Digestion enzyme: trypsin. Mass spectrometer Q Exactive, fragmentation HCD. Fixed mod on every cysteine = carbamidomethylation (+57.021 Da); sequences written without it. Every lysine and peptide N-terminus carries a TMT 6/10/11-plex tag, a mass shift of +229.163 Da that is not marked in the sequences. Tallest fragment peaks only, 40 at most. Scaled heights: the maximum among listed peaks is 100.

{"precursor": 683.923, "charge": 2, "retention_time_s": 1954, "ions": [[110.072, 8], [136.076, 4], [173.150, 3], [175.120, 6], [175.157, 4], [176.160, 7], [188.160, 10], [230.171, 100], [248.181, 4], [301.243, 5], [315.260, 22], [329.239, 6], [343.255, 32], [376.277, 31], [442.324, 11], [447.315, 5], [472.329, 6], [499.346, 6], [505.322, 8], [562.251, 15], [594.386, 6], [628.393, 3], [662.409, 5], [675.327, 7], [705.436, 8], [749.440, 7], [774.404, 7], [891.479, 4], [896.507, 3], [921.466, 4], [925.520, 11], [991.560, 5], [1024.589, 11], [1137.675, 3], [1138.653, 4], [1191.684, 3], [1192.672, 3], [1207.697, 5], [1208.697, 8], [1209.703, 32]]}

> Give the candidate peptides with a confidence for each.
IVGYSIEK (high)

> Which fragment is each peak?
376.277 (y1) | 505.322 (y2) | 705.436 (y4) | 925.520 (y6) | 1024.589 (y7) | 343.255 (b1) | 442.324 (b2) | 499.346 (b3) | 662.409 (b4) | 749.440 (b5) | 991.560 (b7) | 315.260 (a1) | 136.076 (immonium Y) | 230.171 (tag ion)

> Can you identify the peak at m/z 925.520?
Identity of m/z 925.520: y6 - the last 6 residues (GYSIEK), charge 1+.

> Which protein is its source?
Titin (TTN, Q8WZ42), residues 28813 to 28820.

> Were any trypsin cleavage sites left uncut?
It has none.

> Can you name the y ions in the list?
y1, y2, y4, y6 and y7.